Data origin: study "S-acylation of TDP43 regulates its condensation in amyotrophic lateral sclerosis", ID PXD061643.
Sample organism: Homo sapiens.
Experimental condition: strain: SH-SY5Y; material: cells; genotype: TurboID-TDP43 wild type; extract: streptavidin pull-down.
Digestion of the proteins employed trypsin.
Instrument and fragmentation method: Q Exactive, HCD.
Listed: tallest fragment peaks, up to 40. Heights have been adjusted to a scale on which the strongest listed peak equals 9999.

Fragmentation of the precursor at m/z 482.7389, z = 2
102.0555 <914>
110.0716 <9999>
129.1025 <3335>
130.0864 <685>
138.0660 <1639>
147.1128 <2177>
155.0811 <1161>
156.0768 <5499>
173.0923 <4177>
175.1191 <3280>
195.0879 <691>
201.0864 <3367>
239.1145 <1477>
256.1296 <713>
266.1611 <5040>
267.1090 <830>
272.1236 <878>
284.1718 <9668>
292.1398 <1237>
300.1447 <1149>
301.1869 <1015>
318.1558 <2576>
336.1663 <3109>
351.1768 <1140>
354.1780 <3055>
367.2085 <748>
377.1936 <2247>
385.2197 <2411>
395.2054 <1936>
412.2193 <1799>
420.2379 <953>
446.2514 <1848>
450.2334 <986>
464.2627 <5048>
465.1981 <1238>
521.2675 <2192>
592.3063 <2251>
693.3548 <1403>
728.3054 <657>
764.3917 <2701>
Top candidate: AEATAASTSR (prob. 99%)
Modifications: none
Monoisotopic mass: 963.4621 Da
Precursor mass error: +1.1 ppm
Share of listed intensity explained: 23%
Backbone bonds with an ion: 6 of 9
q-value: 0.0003
Source protein: Synaptosomal-associated protein 29 (SNAP29, O95721)
Location: 53-62
Observed mass: 963.463 Da
Marked peaks:
y1: 175.1191
y4: 450.2334
y5: 521.2675
y6: 592.3063
y7: 693.3548
y8: 764.3917
b2: 201.0864
b3: 272.1236
a2: 173.0923
Imm-E: 102.0555